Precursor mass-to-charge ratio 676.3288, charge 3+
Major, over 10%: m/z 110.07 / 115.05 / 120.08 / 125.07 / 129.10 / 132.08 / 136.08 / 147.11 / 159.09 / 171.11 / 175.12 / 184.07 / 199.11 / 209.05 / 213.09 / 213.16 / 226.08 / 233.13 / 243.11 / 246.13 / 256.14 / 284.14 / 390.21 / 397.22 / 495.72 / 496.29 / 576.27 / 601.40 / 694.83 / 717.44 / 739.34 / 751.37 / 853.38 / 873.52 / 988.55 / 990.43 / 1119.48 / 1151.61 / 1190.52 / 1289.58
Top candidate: NQPWLVVAEHNYGEGSAR
Estimated confidence: 99%
Chemical formula: C89H131N27O28; Precursor mass error: -0.6 ppm; Backbone bonds with an ion: 12 of 17; Species: Neurospora crassa; Neutral mass: 2025.965 Da
Peak labels:
mz,ion
110.07,immonium H
136.08,immonium Y
159.09,immonium W
171.11,internal-VA
175.12,y1
213.16,internal-LV
226.08,b2-NH3
243.11,b2
256.14,internal-PW-CO
284.14,internal-PW
390.21,y4
397.22,internal-PWL
495.72,y9^2+
496.29,internal-PWLV
576.27,y6
694.83,y13^2+
739.34,y7
751.37,y14^2+
853.38,y8
990.43,y9
1119.48,y10
1190.52,y11
1289.58,y12

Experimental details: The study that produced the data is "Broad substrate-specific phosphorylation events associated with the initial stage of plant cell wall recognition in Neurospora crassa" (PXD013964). Sampled organism(s): Neurospora crassa. Sample details: strain: FGSC 2489; genotype: wild type; medium: Vogel's salts, pre-grown on 2% sucrose; treatment: glucomannodextrins; dose: 2 mM; time: 2 minute. Proteins were digested with trypsin. Tandem mass spectra were obtained on Q Exactive.